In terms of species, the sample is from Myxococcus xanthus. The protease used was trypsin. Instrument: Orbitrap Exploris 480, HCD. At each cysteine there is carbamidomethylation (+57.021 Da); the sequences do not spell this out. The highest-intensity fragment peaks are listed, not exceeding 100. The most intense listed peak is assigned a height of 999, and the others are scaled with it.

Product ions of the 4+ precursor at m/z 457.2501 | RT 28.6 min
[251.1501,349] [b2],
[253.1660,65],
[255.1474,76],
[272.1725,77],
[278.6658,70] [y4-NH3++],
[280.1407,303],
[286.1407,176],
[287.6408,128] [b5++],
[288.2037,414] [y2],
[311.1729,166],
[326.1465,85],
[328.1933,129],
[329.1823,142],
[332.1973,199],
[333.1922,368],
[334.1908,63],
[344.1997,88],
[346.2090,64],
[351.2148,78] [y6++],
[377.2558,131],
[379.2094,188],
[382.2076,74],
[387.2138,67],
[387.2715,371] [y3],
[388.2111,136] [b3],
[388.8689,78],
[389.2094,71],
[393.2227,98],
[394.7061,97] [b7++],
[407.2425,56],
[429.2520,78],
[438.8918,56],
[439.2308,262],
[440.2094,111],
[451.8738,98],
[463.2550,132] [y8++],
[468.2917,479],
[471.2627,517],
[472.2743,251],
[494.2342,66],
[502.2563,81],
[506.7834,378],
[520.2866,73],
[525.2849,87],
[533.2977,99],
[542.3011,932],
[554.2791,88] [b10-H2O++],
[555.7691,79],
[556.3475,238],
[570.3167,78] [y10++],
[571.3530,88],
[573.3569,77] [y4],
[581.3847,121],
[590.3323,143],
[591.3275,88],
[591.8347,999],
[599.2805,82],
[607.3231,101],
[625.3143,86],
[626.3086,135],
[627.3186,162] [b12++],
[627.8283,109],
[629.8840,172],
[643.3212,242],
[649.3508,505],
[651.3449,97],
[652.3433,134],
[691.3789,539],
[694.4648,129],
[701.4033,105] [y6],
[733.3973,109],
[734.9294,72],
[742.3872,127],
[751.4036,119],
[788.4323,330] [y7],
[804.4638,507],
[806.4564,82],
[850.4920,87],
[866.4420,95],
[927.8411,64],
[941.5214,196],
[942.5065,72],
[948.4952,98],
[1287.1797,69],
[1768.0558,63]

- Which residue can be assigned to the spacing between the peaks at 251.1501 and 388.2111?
  Spacing 137.0610 -> histidine (H), residue mass 137.0589.

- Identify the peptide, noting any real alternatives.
  #1 LHHADITIHSGAWVLR, probability 0.99

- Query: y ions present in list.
  y2, y3, y4, y6, y7, y8 and y10.

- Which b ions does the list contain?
  b2, b3, b5, b7 and b12.